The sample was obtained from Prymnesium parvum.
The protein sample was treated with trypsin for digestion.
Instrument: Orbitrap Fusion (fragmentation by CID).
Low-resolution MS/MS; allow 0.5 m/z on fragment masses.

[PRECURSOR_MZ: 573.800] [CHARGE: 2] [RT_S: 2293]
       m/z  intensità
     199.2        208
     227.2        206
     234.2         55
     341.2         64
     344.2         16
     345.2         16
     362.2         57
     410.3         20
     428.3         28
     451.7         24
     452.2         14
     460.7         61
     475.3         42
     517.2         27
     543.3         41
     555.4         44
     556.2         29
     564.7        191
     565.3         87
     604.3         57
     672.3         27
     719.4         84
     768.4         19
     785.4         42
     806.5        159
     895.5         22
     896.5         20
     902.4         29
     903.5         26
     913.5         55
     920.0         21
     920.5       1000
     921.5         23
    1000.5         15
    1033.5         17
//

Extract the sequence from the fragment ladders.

The precursor at m/z 573.800, charge 2+, has a neutral mass of 1145.585 Da.

y ladder, read from the C-terminal end, beginning with water plus a proton (19.018):
y2 234.2: +215.2 = possibly K/Q + S, or N + T (order not shown)
y3 362.2: +128.0 = K/Q
y4 475.3: +113.1 = L/I
y5 604.3: +129.0 = E
y6 719.4: +115.1 = D
y7 806.5: +87.1 = S
y8 920.5: +114.0 = N
y9 1033.5: +113.0 = L/I
From the last y ion to the whole peptide (MH+): 113.1 = L/I

The b-ion series, read from the N-terminus, with a start of 1.007 (one proton):
b2 227.2: +226.2 = possibly E + P, or L/I + L/I (order not shown)
b3 341.2: +114.0 = N
b4 428.3: +87.1 = S
b5 543.3: +115.0 = D
b6 672.3: +129.0 = E
b7 785.4: +113.1 = L/I
b8 913.5: +128.1 = K/Q
b9 1000.5: +87.0 = S
Last b ion to MH+ minus water: 128.1 = K/Q

Calculated mass 1145.593 Da; matched peptide LINSDEIQSK. These steps cannot tell L from I or K from Q.

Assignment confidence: 99%
Fragment ions: 234.2 y2 | 362.2 y3 | 475.3 y4 | 604.3 y5 | 719.4 y6 | 806.5 y7 | 920.5 y8 | 460.7 y8^2+ | 1033.5 y9 | 517.2 y9^2+ | 227.2 b2 | 341.2 b3 | 428.3 b4 | 543.3 b5 | 672.3 b6 | 785.4 b7 | 913.5 b8 | 1000.5 b9 | 344.2 y3-H2O | 345.2 y3-NH3 | 902.4 y8-H2O | 410.3 b4-H2O | 768.4 b7-NH3 | 895.5 b8-H2O | 199.2 a2 | 564.7 precursor-H2O^2+ | 921.5 y8 isotope